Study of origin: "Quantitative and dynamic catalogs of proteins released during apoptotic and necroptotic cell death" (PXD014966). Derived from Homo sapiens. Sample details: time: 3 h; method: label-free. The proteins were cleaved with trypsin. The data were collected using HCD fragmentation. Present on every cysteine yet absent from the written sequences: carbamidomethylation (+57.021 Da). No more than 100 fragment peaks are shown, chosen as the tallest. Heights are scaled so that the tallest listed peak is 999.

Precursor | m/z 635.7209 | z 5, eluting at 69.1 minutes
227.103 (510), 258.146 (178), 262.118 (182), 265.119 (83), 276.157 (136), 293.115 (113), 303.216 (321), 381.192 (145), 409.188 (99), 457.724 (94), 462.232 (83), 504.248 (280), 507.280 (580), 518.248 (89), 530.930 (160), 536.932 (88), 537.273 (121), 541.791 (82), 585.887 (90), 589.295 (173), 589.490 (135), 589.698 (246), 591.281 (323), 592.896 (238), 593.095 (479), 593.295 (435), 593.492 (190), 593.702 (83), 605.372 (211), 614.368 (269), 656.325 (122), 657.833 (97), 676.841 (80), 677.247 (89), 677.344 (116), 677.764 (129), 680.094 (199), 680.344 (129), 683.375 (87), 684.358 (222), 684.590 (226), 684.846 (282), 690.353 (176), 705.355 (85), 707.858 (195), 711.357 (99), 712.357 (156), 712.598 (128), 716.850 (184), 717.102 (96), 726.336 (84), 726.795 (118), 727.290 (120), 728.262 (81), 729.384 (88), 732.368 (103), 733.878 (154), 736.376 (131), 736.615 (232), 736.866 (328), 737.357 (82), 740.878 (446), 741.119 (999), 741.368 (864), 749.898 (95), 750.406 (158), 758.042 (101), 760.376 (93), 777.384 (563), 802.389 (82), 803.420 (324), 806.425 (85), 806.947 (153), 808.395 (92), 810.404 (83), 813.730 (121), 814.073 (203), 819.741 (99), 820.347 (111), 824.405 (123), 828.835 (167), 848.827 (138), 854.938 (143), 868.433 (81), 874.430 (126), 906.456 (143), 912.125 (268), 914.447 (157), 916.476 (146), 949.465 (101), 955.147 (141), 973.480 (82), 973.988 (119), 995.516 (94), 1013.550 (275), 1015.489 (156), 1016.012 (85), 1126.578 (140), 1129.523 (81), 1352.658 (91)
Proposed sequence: TIPELSVRPSELEDGHTALNTHSVSPMEK
Certainty: 0.90
Alternatives: none
Molecular formula: C135H220N38O48S | Calculated monoisotopic mass: 3173.5663 Da | Intensity explained: 25% | Bond coverage: 14 of 28 | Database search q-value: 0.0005 | Taxon: Homo sapiens | Precursor neutral mass: 3173.568 Da | Residues whose order the peaks leave open: T1-I2, S6-D14, G15-H16, T17-L19, P26-M27, E28-K29
Fragment matches:
276.157	y2
504.248	y4
591.281	y5
690.353	y6
777.384	y7
914.447	y8
457.724	y8++
1015.489	y9
1129.523	y10
707.858	y13++
536.932	y15+++
874.430	y24+++
912.125	y25+++
955.147	y26+++
592.896	y27^5
258.146	y2-H2O
803.420	b15-H2O++
593.095	y27^5 M+1
593.295	y27^5 M+2
593.492	y27^5 M+3